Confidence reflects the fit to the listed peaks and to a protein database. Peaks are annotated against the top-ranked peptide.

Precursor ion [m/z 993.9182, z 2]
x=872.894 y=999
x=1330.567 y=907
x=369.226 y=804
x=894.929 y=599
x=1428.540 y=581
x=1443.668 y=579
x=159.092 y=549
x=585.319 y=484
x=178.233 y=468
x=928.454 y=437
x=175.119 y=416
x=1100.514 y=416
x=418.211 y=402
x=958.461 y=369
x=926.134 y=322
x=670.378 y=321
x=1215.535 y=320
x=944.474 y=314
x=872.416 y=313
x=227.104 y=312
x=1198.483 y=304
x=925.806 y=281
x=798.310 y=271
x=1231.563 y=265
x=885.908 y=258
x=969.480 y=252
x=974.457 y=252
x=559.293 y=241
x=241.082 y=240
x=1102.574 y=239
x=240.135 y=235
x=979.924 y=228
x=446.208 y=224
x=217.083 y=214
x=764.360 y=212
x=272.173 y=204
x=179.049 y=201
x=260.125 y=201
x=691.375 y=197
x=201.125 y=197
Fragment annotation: imm(W) = 159.092; y1 = 175.119; b3 = 260.125; y2 = 272.173; y3 = 369.226; a4 = 418.211; b4 = 446.208; b5 = 559.293; y5-H3PO4 = 585.319; y8-H3PO4 = 928.454; y10-H3PO4 = 1100.514; y10 = 1198.483; y11-H3PO4 = 1215.535; y12-H3PO4 = 1330.567; y12 = 1428.540
Interpretation: TSAWLDDGDDLDFS[Phospho]PPR
Match confidence: 0.99
Elemental formula: C83H120N21O34P | Theoretical neutral mass: 1985.8044 Da | Error: +8.8 ppm | Backbone bonds with an ion: 7 of 16 | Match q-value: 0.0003 | Taxon: Mus musculus | Order not shown by the fragments: T1-A3, G8-S14

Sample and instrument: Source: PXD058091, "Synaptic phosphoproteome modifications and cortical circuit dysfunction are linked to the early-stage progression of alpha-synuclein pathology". Sample organism: Mus musculus. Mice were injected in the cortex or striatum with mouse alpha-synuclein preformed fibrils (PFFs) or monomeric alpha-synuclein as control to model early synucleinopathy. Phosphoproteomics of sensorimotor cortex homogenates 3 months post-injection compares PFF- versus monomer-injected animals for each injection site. Conditions of this sample: strain: C57; material: sensorimotor cortex homogenate; treatment: alpha-synuclein preformed fibrils; time: 3 months post-injection; extract: phosphopeptide enrichment (PolyMAC). For digestion, trypsin was used. For these measurements the instrument was Orbitrap Fusion Lumos and fragmentation was done by HCD.